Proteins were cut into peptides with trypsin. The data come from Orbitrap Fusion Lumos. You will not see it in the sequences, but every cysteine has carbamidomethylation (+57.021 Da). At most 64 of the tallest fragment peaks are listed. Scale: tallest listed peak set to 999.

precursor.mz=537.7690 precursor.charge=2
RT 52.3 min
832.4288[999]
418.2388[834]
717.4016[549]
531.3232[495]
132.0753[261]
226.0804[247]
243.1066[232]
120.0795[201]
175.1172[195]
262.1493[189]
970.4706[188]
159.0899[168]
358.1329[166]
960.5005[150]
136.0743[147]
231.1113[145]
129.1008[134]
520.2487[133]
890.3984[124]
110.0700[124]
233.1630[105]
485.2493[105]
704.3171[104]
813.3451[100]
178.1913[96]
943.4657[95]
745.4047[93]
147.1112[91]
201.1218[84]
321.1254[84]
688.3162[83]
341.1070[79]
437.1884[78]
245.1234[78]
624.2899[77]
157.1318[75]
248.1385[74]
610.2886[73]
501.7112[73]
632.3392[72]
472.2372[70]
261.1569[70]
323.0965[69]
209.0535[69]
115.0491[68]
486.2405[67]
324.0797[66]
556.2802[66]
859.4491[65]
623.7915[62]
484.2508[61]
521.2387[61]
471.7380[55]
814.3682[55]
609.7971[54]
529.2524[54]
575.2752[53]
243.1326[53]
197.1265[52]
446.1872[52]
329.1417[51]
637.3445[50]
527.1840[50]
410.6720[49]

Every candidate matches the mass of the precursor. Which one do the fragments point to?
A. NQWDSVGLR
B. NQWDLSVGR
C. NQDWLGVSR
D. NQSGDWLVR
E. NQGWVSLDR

It is C, NQDWLGVSR. Matched b and y ions per candidate: 5 for A, 6 for B, 8 for C, 5 for D and 4 for E.

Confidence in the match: 99%
Matched peaks: 159.09: W immonium | 175.12: y(1) | 226.08: b(2)-NH3 | 243.11: b(2) | 245.12: y(2)-NH3 | 262.15: y(2) | 341.11: b(3)-NH3 | 358.13: b(3) | 418.24: y(4) | 471.74: y(8)-H2O^2 | 472.24: y(8)-NH3^2 | 527.18: b(4)-NH3 | 529.25: precursor-NH3^2 | 531.32: y(5) | 717.40: y(6) | 832.43: y(7) | 943.47: y(8)-NH3